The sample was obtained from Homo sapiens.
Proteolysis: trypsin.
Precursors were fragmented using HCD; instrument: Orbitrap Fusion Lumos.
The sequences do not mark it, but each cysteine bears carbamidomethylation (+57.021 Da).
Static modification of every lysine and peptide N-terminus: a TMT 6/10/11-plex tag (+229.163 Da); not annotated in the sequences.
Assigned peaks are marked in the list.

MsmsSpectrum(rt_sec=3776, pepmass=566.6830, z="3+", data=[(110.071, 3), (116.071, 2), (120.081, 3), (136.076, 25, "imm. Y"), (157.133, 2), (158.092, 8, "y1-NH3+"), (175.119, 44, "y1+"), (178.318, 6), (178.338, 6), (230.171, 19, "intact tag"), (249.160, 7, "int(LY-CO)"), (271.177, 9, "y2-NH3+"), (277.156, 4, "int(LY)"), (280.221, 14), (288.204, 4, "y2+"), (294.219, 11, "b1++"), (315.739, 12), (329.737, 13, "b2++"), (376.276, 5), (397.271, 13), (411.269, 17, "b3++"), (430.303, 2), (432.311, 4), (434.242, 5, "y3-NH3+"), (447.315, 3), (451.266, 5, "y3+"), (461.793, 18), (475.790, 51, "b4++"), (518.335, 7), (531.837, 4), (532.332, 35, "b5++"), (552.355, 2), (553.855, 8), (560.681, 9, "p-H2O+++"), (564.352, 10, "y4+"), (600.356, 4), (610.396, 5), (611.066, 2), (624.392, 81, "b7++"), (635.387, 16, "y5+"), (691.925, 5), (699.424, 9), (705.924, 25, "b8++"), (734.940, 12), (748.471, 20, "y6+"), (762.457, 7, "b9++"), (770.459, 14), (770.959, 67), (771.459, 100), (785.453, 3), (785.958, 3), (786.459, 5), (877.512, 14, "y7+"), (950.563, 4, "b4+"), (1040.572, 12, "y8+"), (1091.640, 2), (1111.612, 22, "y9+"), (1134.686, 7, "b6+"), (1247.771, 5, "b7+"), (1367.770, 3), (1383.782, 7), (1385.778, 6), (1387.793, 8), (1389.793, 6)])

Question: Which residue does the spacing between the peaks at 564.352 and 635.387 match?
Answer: The match is alanine (A): gap 71.035, residue mass 71.037.

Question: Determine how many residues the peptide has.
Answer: Its length is 10 residues.

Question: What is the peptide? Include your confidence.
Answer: KAYELALYLR - 99%

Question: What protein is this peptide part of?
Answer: Isoform IIb of Profilin-2 (PFN2, P35080-2), residues 127 to 136.

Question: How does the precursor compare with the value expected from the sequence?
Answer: Since the calculated m/z is 566.6833, the error works out to -0.6 ppm.

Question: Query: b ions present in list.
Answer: b1, b2, b3, b4, b5, b6, b7, b8 and b9.

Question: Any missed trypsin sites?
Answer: 1, C-terminal to K1.